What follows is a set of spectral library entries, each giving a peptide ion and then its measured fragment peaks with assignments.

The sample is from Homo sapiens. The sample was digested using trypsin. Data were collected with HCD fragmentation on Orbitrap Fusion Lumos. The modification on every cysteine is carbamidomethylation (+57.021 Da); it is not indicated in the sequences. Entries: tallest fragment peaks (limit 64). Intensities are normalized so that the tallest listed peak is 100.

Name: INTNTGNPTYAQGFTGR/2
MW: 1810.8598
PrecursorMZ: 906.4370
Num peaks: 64
168.0651 3
175.1184 3 y1
178.2499 20
178.2596 3
183.1123 2
186.0757 3
188.1025 2 internal NT-CO
204.0863 10
216.0975 7 internal NT
228.1339 8 b2
232.1401 4 y2
273.1193 2 internal NTG
311.1713 2 b3-H2O
329.1819 2 b3
333.1880 5 y3
366.1393 3
443.2262 2 b4
471.1836 2
480.2566 3 y4
488.2107 3
526.2623 2 b5-H2O
537.2784 13 y5
544.2727 2 b5
585.2273 1
601.2941 2 b6
648.3096 2 y6-NH3
653.2885 2
665.3368 10 y6
680.3003 3
681.2856 3
697.3248 3 b7-H2O
698.3116 7 b7-NH3
715.3369 7 b7
736.3739 20 y7
792.8738 5 y15^2+
849.8961 2 y16^2+
853.4275 2
853.9094 2
888.4183 2
888.9207 3
897.4310 14 precursor-H2O^2+
897.9273 18 precursor-NH3^2+
899.4367 15 y8
1000.4850 7 y9
1041.4663 1
1053.5126 2
1059.4722 2 b10-NH3
1076.4999 3 b10
1079.5275 4 y10-H2O
1080.5165 4 y10-NH3
1095.4895 2
1097.5367 100 y10
1147.5398 2 b11
1151.6820 2
1211.5803 12 y11
1268.6023 26 y12
1275.5958 2 b12
1319.5754 2
1320.5726 3
1369.6501 12 y13
1466.6683 2 y14-NH3
1483.6948 7 y14
1584.7405 4 y15
1709.7539 2
Confidence: high, 99%